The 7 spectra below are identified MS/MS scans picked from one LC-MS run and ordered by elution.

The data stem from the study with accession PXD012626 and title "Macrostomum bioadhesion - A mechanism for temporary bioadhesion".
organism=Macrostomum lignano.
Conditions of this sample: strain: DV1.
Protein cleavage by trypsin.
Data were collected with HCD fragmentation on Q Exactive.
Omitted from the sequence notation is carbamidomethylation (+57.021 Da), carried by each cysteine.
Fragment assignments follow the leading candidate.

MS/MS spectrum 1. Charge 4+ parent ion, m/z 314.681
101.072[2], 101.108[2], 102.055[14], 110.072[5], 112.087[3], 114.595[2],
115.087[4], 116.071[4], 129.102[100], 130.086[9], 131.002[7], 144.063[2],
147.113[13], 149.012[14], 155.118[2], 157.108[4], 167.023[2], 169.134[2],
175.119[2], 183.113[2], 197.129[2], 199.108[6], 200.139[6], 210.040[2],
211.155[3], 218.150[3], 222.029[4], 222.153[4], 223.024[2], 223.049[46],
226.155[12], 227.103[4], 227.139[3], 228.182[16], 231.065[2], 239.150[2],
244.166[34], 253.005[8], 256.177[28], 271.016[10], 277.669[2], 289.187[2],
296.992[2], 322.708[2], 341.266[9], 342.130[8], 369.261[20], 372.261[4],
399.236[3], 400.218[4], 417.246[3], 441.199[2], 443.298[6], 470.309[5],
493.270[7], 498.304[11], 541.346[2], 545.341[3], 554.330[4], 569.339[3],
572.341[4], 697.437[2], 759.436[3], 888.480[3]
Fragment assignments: y1+ 147.113 | y2+ 218.150 | y3+ 289.187 | y4+ 417.246 | y5+ 545.341 | y6++ 322.708 | y7+ 759.436 | y8+ 888.480 | y9++ 493.270 | y1-H2O+ 129.102 | y1-NH3+ 130.086 | y2-H2O+ 200.139 | y4-H2O+ 399.236 | y4-NH3+ 400.218 | a2+ 115.087 | imm. Q 101.072 | imm. K 101.108 | imm. E 102.055
Plausible peptides:
* AAKPEDVKQAAK 90%
Apparently also in the isolation window: RVLEAKPK (3+, m/z 314.20): y2+ 244.166 | b2+ 256.177 | b3+ 369.261 | y3+ 372.261 | y4+ 443.298 | b4+ 498.304 | b5+ 569.339 | y5+ 572.341 | b6+ 697.437

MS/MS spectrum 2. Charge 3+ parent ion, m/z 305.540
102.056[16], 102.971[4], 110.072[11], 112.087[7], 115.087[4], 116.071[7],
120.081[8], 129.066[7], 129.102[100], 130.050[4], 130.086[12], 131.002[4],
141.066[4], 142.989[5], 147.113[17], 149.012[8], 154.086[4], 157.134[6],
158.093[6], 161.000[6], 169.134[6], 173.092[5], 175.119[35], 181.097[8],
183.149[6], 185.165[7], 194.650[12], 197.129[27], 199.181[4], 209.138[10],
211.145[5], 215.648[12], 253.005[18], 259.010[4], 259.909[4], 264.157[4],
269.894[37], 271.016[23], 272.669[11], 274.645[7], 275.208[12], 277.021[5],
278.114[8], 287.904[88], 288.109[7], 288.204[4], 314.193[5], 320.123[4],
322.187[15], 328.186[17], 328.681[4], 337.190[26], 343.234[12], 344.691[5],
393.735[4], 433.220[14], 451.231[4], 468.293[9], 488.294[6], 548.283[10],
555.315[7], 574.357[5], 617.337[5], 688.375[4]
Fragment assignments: y1+ 147.113 | y2+ 275.208 | y3++ 194.650 | y5+ 574.357 | y1-H2O+ 129.102 | y1-NH3+ 130.086 | b2-NH3+ 211.145
Plausible peptides:
* KVIADIKK 90%

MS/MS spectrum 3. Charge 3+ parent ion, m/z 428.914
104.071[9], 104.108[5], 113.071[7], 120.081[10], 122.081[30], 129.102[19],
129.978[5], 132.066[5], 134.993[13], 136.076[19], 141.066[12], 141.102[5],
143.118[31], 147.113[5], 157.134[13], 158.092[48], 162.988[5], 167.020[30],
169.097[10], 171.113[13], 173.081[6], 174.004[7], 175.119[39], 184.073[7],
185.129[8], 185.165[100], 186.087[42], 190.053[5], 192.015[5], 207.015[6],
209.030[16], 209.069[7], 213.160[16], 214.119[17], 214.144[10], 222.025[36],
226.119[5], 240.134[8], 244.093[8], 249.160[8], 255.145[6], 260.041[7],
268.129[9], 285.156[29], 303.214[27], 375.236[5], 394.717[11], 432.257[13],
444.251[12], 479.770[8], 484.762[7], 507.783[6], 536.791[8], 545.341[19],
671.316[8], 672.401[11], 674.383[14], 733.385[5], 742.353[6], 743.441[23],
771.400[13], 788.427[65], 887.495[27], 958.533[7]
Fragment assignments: y1+ 175.119 | y2+ 303.214 | y3+ 432.257 | y4+ 545.341 | y5+ 674.383 | y6+ 788.427 | y6++ 394.717 | y7+ 887.495 | y7++ 444.251 | y8+ 958.533 | y8++ 479.770 | y9++ 536.791 | b2+ 213.160 | y1-NH3+ 158.092 | y6-NH3+ 771.400 | a2+ 185.165 | internal AV-CO 143.118 | internal AV 171.113 | internal NA 186.087 | internal VN 214.119 | internal NE 244.093 | internal VNA 285.156
Plausible peptides:
* LVNAVNEIEKR 99%

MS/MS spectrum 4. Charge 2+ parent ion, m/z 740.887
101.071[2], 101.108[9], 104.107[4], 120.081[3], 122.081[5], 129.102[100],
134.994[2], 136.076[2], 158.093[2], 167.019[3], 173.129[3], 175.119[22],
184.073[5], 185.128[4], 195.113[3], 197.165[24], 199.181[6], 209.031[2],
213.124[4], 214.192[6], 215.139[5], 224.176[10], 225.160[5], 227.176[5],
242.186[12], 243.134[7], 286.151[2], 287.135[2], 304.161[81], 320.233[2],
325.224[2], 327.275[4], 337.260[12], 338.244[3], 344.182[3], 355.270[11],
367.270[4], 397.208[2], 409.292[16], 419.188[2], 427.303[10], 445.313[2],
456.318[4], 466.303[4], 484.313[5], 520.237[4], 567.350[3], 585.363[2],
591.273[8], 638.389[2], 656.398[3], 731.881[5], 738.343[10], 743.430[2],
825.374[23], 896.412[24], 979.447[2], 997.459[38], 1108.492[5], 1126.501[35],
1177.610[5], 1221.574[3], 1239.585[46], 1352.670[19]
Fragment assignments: y1+ 175.119 | y2+ 304.161 | y3+ 419.188 | y4+ 520.237 | y5+ 591.273 | y6+ 738.343 | y7+ 825.374 | y8+ 896.412 | y9+ 997.459 | y10+ 1126.501 | y11+ 1239.585 | y12+ 1352.670 | b2+ 242.186 | b3+ 355.270 | b4+ 484.313 | b5+ 585.363 | b6+ 656.398 | b7+ 743.430 | b11+ 1177.610 | y1-NH3+ 158.093 | y2-H2O+ 286.151 | y2-NH3+ 287.135 | y9-H2O+ 979.447 | y10-H2O+ 1108.492 | y11-H2O+ 1221.574 | b2-H2O+ 224.176 | b2-NH3+ 225.160 | b3-H2O+ 337.260 | b3-NH3+ 338.244 | b4-H2O+ 466.303 | b5-H2O+ 567.350 | b6-H2O+ 638.389 | a1+ 101.108 | a2+ 214.192 | a3+ 327.275 | a4+ 456.318 | precursor-H2O++ 731.881 | internal LL-CO 199.181 | internal LE-CO 215.139 | internal LL 227.176 | internal LE 243.134 | internal LET 344.182 | imm. F 120.081
Plausible peptides:
* KLLETASFATDER 99%

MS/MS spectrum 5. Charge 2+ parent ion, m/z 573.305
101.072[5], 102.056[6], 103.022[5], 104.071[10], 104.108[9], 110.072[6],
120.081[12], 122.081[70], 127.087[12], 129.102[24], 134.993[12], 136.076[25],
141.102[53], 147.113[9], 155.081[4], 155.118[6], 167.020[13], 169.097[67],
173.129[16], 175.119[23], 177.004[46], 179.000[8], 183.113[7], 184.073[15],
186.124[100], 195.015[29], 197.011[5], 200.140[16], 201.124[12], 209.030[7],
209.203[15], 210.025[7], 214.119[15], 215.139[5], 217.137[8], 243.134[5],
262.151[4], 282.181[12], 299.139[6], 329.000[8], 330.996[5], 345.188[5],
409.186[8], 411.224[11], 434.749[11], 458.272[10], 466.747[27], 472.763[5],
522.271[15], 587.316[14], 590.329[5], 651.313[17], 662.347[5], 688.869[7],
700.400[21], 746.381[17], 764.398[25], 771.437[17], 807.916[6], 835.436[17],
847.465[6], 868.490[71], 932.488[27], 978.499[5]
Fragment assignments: y1+ 175.119 | y3+ 409.186 | y4+ 522.271 | y5+ 651.313 | y6+ 764.398 | y7+ 835.436 | y8+ 932.488 | y8++ 466.747 | b2+ 214.119 | y3-CH4SO+ 345.188 | y4-CH4SO+ 458.272 | y5-CH4SO+ 587.316 | y6-CH4SO+ 700.400 | y6-H2O+ 746.381 | y7-CH4SO+ 771.437 | y8-CH4SO+ 868.490 | y8-CH4SO++ 434.749 | a2+ 186.124 | internal PAL 282.181 | internal PALE 411.224 | imm. E 102.056
Plausible peptides:
* NVPALEISM(ox)R 99%

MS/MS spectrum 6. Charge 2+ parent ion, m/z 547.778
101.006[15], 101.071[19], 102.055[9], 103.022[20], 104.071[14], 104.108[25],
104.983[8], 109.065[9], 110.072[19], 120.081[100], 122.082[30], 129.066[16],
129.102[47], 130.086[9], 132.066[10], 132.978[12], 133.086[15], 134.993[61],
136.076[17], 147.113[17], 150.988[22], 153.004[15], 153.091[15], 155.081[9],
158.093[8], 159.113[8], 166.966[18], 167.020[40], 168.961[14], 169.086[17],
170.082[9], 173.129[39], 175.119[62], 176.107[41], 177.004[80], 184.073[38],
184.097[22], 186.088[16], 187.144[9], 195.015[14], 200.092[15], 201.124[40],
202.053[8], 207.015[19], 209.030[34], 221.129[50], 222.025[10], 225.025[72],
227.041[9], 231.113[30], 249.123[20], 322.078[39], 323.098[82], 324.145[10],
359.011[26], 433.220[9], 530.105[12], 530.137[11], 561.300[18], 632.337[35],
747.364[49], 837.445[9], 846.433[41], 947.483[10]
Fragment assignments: y1+ 175.119 | y5+ 561.300 | y6+ 632.337 | y7+ 747.364 | y8+ 846.433 | y9+ 947.483 | b2+ 249.123 | y1-NH3+ 158.093 | b2-H2O+ 231.113 | a2+ 221.129 | imm. F 120.081
Plausible peptides:
* FTVDASALDR 99%

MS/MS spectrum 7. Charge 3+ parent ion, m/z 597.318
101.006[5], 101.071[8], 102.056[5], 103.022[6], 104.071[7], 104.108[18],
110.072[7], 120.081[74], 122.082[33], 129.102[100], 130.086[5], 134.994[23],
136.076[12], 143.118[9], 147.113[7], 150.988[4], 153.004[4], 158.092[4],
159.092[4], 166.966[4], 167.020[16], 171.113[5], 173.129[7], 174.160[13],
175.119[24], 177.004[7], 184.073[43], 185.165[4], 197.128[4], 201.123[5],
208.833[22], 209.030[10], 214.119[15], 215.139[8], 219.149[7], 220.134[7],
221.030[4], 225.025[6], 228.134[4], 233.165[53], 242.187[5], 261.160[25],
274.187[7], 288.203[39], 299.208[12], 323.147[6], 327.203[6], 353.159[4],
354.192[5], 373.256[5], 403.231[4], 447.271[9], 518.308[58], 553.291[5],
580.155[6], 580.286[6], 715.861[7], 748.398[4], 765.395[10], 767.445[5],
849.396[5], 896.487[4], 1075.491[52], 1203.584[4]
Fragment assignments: y1+ 175.119 | y2+ 288.203 | y3+ 403.231 | y7+ 849.396 | y9+ 1075.491 | y10+ 1203.584 | y13++ 715.861 | y14++ 765.395 | b2+ 261.160 | y1-NH3+ 158.092 | a2+ 233.165 | internal VGG 214.119 | internal GGL 228.134 | internal GLK 299.208 | internal VGGL 327.203 | imm. E 102.056 | imm. F 120.081
Plausible peptides:
* LFVGGLKPETTEDDLR 99%